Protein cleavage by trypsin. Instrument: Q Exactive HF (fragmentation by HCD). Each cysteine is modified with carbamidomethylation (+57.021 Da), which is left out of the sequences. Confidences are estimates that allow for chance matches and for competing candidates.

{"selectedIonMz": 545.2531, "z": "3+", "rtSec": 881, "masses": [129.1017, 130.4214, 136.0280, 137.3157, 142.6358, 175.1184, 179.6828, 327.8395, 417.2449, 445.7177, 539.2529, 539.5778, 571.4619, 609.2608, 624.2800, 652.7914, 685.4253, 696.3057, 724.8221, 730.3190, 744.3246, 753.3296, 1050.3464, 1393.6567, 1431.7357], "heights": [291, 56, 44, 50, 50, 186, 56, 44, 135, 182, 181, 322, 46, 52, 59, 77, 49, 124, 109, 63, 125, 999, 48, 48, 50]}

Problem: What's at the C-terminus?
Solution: R, that is, arginine.

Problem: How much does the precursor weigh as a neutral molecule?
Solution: In daltons, 1632.737, from (m/z − 1.00728) × 3.

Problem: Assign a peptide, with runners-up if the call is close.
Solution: {"KGGSGGGGGESRDDIER": "99%"}

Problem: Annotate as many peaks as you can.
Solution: y1 (175.1184); y3 (417.2449); y7²⁺ (445.7177); p-H2O³⁺ (539.2529); p-NH3³⁺ (539.5778); b14²⁺ (609.2608); y12²⁺ (624.2800); y13²⁺ (652.7914); y14²⁺ (696.3057); y15²⁺ (724.8221); b16²⁺ (730.3190); b10 (744.3246); y16²⁺ (753.3296)